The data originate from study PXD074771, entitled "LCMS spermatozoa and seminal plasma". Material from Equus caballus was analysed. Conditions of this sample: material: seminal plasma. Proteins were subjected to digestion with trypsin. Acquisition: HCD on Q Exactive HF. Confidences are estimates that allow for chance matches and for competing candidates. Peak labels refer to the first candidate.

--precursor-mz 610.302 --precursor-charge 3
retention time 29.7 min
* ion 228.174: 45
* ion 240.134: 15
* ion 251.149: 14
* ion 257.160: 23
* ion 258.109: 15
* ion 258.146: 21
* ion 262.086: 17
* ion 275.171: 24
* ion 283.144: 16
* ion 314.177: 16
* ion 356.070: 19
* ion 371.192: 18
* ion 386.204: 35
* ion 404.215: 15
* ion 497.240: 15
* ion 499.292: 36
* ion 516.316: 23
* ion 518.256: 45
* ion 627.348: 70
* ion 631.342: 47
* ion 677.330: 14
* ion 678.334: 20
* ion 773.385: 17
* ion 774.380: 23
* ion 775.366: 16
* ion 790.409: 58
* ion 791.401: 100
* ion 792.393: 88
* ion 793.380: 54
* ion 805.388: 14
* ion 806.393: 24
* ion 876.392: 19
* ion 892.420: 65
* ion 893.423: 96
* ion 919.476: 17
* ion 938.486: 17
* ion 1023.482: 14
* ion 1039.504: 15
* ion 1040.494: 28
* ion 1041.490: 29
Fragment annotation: y2+ = 275.171, y3+ = 404.215, y4+ = 518.256, y5+ = 631.342, y7+ = 892.420, b2+ = 257.160, b3+ = 386.204, b4+ = 499.292, b5+ = 627.348, b5++ = 314.177, b6+ = 790.409, y2-NH3+ = 258.146, b2-NH3+ = 240.134, b6-NH3+ = 773.385, b7-H2O+ = 919.476, int. QE = 258.109, int. TC(+57.02) = 262.086, int. QEI = 371.192
Hits:
1. KQEIQYFTC(+57.02)LNEQK (99%)
Molecular formula: C80H125N21O26S
Calculated monoisotopic mass: 1827.8825 Da
Matched intensity: 44%
Backbone bonds with an ion: 10 of 13
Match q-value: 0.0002